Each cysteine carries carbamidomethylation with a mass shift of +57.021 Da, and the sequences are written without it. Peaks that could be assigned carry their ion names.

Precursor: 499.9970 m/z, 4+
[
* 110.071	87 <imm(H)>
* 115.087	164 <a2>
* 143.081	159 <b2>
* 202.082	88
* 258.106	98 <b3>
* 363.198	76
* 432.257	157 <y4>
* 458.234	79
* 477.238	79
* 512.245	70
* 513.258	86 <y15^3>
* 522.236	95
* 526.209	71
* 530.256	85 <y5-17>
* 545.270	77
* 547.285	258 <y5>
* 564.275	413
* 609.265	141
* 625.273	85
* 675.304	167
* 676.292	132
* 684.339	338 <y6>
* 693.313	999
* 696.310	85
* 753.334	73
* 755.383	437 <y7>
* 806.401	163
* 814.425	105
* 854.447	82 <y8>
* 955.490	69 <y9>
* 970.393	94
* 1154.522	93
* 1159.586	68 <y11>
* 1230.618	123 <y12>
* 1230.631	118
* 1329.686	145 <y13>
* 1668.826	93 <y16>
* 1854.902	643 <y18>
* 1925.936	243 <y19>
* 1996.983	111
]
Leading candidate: AADAMAHVAGFTVAHDVSAR, probability 0.99
Precursor mass error: +0.2 ppm
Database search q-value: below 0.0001

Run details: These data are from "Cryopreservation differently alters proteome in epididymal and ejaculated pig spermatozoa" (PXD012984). The origin of the sample is Sus scrofa domesticus. The sample: material: spermatozoa. Proteins were subjected to digestion with trypsin. Data were collected on TripleTOF 5600.